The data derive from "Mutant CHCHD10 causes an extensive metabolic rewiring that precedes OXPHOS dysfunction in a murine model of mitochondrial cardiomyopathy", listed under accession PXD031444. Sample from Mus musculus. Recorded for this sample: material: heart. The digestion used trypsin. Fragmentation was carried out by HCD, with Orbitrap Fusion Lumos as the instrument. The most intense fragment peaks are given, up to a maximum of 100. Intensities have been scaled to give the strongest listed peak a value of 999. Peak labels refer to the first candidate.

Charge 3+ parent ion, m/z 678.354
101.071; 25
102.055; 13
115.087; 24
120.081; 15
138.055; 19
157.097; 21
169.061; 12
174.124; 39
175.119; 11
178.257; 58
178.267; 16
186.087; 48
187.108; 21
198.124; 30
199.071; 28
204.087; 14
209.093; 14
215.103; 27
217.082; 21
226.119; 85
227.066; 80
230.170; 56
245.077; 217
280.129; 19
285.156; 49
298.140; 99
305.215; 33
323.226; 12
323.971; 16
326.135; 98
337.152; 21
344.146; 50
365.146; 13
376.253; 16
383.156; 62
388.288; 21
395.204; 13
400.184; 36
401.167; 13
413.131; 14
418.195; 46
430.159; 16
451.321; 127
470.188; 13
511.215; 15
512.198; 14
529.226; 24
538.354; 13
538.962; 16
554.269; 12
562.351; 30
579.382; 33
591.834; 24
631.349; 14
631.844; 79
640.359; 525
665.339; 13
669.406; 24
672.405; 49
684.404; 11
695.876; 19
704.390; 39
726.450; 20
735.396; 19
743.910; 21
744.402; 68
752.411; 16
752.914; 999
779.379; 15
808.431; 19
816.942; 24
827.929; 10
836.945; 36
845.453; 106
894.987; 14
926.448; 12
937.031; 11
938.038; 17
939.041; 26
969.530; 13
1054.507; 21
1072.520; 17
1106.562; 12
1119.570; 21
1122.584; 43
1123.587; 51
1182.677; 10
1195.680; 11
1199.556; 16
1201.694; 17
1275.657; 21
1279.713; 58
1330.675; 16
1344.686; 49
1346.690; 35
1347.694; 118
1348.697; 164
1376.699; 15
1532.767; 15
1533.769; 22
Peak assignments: 451.321 y1, 579.382 y2, 726.450 y3, 969.530 y5, 591.834 y7^2+, 1279.713 y8, 640.359 y8^2+, 704.390 y9^2+, 752.914 y10^2+, 816.942 y11^2+, 845.453 y12^2+, 894.987 y13^2+, 245.077 b2, 344.146 b3, 401.167 b4, 529.226 b5, 562.351 y2-NH3, 631.349 y8-H2O^2+, 631.844 y8-NH3^2+, 695.876 y9-NH3^2+, 743.910 y10-H2O^2+, 744.402 y10-NH3^2+, 808.431 y11-NH3^2+, 836.945 y12-NH3^2+, 227.066 b2-H2O, 326.135 b3-H2O, 383.156 b4-H2O, 511.215 b5-H2O, 512.198 b5-NH3, 102.055 a1, 217.082 a2, 157.097 internal-VG, 186.087 internal-GQ, 187.108 internal-DV-CO, 198.124 internal-QP-CO, 215.103 internal-DV, 226.119 internal-QP, 285.156 internal-VGQ, 400.184 internal-DVGQ, 554.269 internal-PGREN, 665.339 internal-PQPGRE, 101.071 immonium Q, 120.081 immonium F, 305.215 cleaved tag
Sequence: EDVGQPQPGRENFQK(tmtpro)
Assignment confidence: confident
Lower-ranked matches: nothing close
Modifications: a TMTpro tag on K15; Calculated mass: 2032.0299 Da; Share of listed intensity explained: 68%; Bond coverage: 11 of 14; Species: Mus musculus; Measured neutral mass: 2032.040 Da; Order not shown by the fragments: E1-D2, G9-R10, E11-N12